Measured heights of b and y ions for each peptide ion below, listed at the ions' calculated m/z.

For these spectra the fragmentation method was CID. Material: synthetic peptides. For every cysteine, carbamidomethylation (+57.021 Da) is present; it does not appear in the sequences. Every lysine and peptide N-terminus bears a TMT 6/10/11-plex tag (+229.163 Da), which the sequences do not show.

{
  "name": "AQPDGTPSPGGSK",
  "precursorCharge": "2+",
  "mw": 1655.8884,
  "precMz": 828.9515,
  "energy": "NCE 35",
  "x": [1016.557, 641.346, 858.488, 1228.637, 429.266, 799.415, 674.403, 301.207, 983.500, 376.276, 698.367, 520.329, 614.822, 761.435, 959.536, 1131.584, 463.308, 678.852, 1281.627, 526.319, 577.351, 1137.574, 1194.595, 1356.696, 508.782, 480.272, 566.296, 896.468],
  "height": [100, 98, 62, 52, 48, 47, 44, 19, 14, 11, 7, 6, 6, 5, 5, 5, 4, 4, 4, 3, 3, 3, 3, 3, 2, 1, 1, 1],
  "ion": ["y9", "b4", "y7", "y11", "b2", "b6", "y5", "b1", "b8", "y1", "b5", "y3", "y11++", "y6", "y8", "y10", "y2", "y12++", "b12", "b3", "y4", "b10", "b11", "y12", "y9++", "y8++", "y10++", "b7"]
}

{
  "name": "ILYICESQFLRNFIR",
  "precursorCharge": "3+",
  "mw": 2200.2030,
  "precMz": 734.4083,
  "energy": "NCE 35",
  "x": [929.985, 957.511, 619.402, 1014.053, 590.833, 883.977, 1021.559, 873.443, 456.338, 343.254, 826.955, 892.516, 791.912, 549.314, 705.415, 655.354, 1108.591, 435.271, 1236.650, 288.203, 483.288, 547.317, 818.500, 965.568, 1180.659, 1383.718, 1093.626, 1496.802],
  "height": [100, 84, 82, 63, 53, 43, 41, 38, 29, 22, 20, 18, 16, 15, 11, 8, 5, 4, 4, 3, 3, 3, 3, 3, 3, 3, 1, 1],
  "ion": ["y14++", "b13++", "b3", "b14++", "y9++", "b12++", "b6", "y13++", "b2", "b1", "b11++", "b5", "y12++", "y4", "y5", "y10++", "b7", "y3", "b8", "y2", "y7++", "y8++", "y6", "y7", "y9", "b9", "y8", "b10"]
}

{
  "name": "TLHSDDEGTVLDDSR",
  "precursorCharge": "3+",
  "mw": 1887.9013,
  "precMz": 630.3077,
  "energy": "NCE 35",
  "x": [449.727, 814.386, 605.289, 262.151, 805.405, 514.248, 862.427, 593.283, 542.759, 704.357, 492.205, 581.361, 642.817, 756.873, 699.359, 392.214, 444.302, 377.178, 291.184, 991.469, 334.700, 1106.496, 331.218, 553.752, 611.265, 668.393, 783.420, 898.447, 1027.489, 1221.523, 1308.555],
  "height": [100, 98, 87, 73, 73, 60, 53, 51, 49, 47, 33, 31, 27, 27, 24, 20, 20, 18, 16, 16, 13, 9, 4, 4, 4, 4, 4, 4, 4, 4, 2],
  "ion": ["b6++", "b13++", "y5", "y2", "y7", "b7++", "y8", "b9++", "b8++", "y6", "y4", "b3", "b10++", "b12++", "b11++", "b5++", "b2", "y3", "b3++", "y9", "b4++", "y10", "b1", "y10++", "y11++", "b4", "b5", "b6", "b7", "y11", "y12"]
}

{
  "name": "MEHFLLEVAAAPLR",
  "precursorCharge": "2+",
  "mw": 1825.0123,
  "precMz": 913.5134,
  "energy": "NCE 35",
  "x": [1336.774, 1052.646, 1199.715, 1129.591, 697.436, 826.478, 490.253, 887.465, 939.562, 1465.816, 774.381, 1000.549, 627.312, 1228.660, 598.367, 1370.734, 1441.771, 1299.697, 650.352, 565.299, 614.833, 361.211, 456.293, 385.256, 527.330, 1651.908, 413.743, 685.871, 769.916, 600.361, 668.890, 721.389, 733.412, 288.203, 470.285, 1538.824],
  "height": [100, 82, 77, 68, 65, 63, 56, 52, 50, 47, 44, 40, 39, 39, 34, 34, 34, 29, 25, 21, 21, 19, 17, 16, 13, 11, 10, 10, 6, 5, 5, 5, 3, 2, 2, 1],
  "ion": ["y12", "y10", "y11", "b7", "y7", "y8", "b2", "b5", "y9", "y13", "b4", "b6", "b3", "b8", "y6", "b10", "b11", "b9", "b9++", "b7++", "b8++", "b1", "y4", "y3", "y5", "b13", "y8++", "b10++", "b12++", "y11++", "y12++", "b11++", "y13++", "y2", "y9++", "b12"]
}

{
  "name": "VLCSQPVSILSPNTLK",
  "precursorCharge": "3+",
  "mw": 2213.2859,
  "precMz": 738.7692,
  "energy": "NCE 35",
  "x": [801.503, 888.535, 817.444, 401.255, 1001.619, 376.276, 444.771, 699.432, 489.360, 1013.565, 1413.797, 704.450, 590.407, 1100.597, 1213.681, 1326.765, 601.371, 501.313, 602.353, 1201.735, 650.906, 689.385, 442.323, 557.855, 1114.703, 329.239],
  "height": [100, 84, 47, 28, 27, 25, 19, 16, 15, 15, 11, 9, 8, 8, 8, 8, 7, 6, 4, 4, 3, 3, 2, 2, 2, 1],
  "ion": ["y5", "y6", "b5", "y5++", "y7", "y1", "y6++", "y11++", "y2", "b7", "b11", "y4", "y3", "b8", "b9", "b10", "y9++", "y7++", "b3", "y9", "y10++", "b4", "b2", "y8++", "y8", "b1"]
}

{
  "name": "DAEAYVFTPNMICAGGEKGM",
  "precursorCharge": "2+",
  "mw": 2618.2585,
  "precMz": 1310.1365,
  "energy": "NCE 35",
  "x": [1493.711, 878.460, 779.377, 1025.514, 1126.562, 1741.813, 1594.759, 616.314, 1038.491, 545.277, 1840.896, 1207.100, 807.423, 1151.575, 564.338, 1235.611, 1581.782, 1282.615, 1396.658, 1468.698, 750.402, 416.234, 1337.657, 693.380, 1812.850, 1869.871],
  "height": [100, 62, 54, 45, 39, 38, 36, 27, 25, 20, 13, 12, 11, 10, 6, 6, 6, 5, 5, 5, 4, 3, 3, 2, 2, 1],
  "ion": ["y12", "y7", "b5", "b7", "b8", "b13", "y13", "b4", "y8", "b3", "y15", "b18++", "y6", "y9", "y3", "b19++", "b12", "y10", "y11", "b11", "y5", "b2", "b10", "y4", "b14", "b15"]
}